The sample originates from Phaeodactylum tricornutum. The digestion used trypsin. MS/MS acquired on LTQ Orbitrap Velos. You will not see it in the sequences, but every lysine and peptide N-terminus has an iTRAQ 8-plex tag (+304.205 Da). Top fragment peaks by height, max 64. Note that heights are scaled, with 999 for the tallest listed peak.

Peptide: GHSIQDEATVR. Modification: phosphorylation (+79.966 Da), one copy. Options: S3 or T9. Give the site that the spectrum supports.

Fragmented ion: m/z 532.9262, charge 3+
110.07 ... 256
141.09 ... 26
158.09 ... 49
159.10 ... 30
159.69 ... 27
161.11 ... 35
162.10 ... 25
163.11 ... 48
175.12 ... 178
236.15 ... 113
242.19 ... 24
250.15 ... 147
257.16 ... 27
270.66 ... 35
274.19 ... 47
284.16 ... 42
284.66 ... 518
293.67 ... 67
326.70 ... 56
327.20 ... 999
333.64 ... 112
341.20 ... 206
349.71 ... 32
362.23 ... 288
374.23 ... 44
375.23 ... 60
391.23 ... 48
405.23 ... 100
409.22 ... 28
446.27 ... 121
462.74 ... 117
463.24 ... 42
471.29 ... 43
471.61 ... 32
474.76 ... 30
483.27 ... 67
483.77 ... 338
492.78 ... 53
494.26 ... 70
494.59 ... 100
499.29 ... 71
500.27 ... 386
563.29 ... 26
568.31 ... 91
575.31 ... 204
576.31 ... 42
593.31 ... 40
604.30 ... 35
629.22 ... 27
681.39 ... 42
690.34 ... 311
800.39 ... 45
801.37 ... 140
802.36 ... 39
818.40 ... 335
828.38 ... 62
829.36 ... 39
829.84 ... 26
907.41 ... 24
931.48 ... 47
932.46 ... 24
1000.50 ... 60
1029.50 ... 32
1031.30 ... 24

y5 at 575.31, y6 at 690.34 and y7 at 818.40: consistent with S3, not with T9. The modification is located at S3, i.e. GHS(ph)IQDEATVR.

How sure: 0.99
Assigned peaks: 175.12 [y1], 274.19 [y2], 375.23 [y3], 446.27 [y4], 575.31 [y5], 690.34 [y6], 818.40 [y7], 931.48 [y8], 362.23 [b1], 499.29 [b2], 250.15 [b2++], 333.64 [b3++], 907.41 [b5], 158.09 [y1-NH3], 257.16 [y2-NH3], 800.39 [y7-H2O], 801.37 [y7-NH3], 1000.50 [y9-H3PO4], 568.31 [b3-H3PO4], 284.66 [b3-H3PO4++], 681.39 [b4-H3PO4], 341.20 [b4-H3PO4++], 405.23 [b5-H3PO4++], 462.74 [b6-H3PO4++], 471.29 [a2], 500.27 [prec-H3PO4+++], 110.07 [immonium H]